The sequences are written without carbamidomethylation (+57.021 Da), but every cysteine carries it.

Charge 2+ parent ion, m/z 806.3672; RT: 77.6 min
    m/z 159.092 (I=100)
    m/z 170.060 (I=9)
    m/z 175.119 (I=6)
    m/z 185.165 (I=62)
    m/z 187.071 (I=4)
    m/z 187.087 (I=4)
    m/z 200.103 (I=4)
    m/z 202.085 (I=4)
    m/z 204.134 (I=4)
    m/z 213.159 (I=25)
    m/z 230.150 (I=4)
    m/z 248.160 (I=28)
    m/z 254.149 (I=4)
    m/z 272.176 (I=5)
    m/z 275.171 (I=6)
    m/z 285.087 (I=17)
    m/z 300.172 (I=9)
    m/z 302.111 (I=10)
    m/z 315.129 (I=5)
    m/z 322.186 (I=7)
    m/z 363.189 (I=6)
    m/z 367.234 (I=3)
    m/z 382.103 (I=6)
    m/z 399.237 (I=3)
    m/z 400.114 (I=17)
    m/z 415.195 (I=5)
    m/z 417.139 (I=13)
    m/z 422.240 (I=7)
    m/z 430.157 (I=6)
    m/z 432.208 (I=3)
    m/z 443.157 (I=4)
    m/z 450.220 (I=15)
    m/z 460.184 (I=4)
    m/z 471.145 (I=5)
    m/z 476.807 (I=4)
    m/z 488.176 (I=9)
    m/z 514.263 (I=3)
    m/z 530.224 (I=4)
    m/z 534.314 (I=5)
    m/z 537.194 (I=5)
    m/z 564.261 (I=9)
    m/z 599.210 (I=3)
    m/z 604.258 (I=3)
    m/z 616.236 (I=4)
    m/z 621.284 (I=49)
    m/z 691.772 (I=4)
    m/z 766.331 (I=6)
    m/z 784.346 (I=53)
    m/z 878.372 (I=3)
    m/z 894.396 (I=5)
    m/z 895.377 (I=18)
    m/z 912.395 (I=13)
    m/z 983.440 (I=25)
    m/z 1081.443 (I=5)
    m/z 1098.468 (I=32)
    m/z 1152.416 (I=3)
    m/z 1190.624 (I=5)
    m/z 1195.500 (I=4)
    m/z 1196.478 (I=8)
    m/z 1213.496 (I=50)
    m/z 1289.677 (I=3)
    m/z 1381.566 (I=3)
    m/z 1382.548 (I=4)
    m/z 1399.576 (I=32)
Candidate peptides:
#1 VLWDDAQYGNSDTK: 99%
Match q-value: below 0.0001 | Organism: Ruegeria pomeroyi
Annotated peaks:
ion	m/z
immonium W	159.09
a2+	185.17
int(DA)	187.07
int(AQ)	200.10
b2+	213.16
y2-H2O+	230.15
y2+	248.16
int(LW-CO)	272.18
int(LW)	300.17
int(WD)	302.11
int(DAQ)	315.13
y3+	363.19
b3+	399.24
int(LWD)	415.20
int(WDD)	417.14
int(DDAQ)	430.16
y4-H2O+	432.21
y4+	450.22
int(WDDA)	488.18
b4+	514.26
int(LWDD)	530.22
y5+	564.26
y6-NH3+	604.26
y6+	621.28
y12-NH3++	691.77
y7-H2O+	766.33
y7+	784.35
y8-H2O+	894.40
y8-NH3+	895.38
y8+	912.40
y9+	983.44
y10-NH3+	1081.44
y10+	1098.47
y11-NH3+	1196.48
y11+	1213.50
y12-H2O+	1381.57
y12-NH3+	1382.55
y12+	1399.58

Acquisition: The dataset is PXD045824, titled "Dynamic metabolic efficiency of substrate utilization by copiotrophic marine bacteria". The study's record names Alteromonas macleodii and Ruegeria pomeroyi DSS-3. Experimental condition: strain: DSS-3; material: cells; medium: acetate. Proteins were digested with trypsin. MS instrument: Orbitrap Fusion.